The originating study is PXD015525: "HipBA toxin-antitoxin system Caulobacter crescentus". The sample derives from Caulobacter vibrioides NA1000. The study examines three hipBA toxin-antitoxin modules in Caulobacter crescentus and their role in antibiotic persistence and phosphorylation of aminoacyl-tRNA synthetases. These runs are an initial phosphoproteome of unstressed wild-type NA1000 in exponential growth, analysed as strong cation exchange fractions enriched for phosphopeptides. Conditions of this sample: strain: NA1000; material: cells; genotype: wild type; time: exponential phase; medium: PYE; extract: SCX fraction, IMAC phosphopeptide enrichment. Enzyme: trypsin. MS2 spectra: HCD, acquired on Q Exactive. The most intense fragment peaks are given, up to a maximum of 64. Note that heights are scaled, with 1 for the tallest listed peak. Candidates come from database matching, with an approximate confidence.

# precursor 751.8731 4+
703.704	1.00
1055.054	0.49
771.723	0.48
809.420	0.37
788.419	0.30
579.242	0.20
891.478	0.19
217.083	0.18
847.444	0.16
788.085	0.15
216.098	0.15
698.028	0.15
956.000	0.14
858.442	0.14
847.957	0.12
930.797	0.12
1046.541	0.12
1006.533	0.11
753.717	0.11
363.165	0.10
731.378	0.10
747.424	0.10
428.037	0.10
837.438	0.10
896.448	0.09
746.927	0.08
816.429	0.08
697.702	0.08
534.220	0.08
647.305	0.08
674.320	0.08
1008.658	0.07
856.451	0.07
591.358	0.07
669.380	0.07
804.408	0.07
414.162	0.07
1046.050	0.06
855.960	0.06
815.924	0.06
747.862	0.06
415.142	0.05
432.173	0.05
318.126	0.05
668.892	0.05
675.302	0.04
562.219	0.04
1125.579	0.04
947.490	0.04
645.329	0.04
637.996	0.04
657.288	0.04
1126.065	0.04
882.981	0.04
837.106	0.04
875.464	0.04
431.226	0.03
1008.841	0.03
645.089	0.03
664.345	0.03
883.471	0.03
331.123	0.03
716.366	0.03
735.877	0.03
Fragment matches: 668.892 is y12(2+) | 746.927 is y14(2+) +GV | 855.960 is y15(2+) +W[Dioxidation] | 891.478 is y16(2+) +A | 956.000 is y17(2+) +E | 1006.533 is y18(2+) +T | 1055.054 is y19(2+) +P | 703.704 is y19(3+) | 771.723 is y21(3+) +GM[Oxidation] | 809.420 is y22(3+) +L | 858.442 is y23(3+) +F | 896.448 is y24(3+) +N | 217.083 is b2 +TD | 318.126 is b3 +T | 432.173 is b4 +N | 579.242 is b5 +F | 847.444 is y15-NH3(2+) | 947.490 is y17-NH3(2+) | 1046.050 is y19-H2O(2+) | 1046.541 is y19-NH3(2+) | 414.162 is b4-H2O | 415.142 is b4-NH3 | 562.219 is b5-NH3 | 674.320 is b6-H2O | 675.302 is b6-NH3 | 735.877 is precursor-CH4SO(4+) | 216.098 is int. TN | 331.123 is int. DTN | 363.165 is int. TNF | 747.424 is y14(2+) 13C
Possible peptides:
1) TDTNFLGM[Oxidation]PTEAW[Dioxidation]GVSNNVRPGLRAPR [weak, 40%]
2) other [weak, 60%]
Precursor neutral mass: 3003.463 Da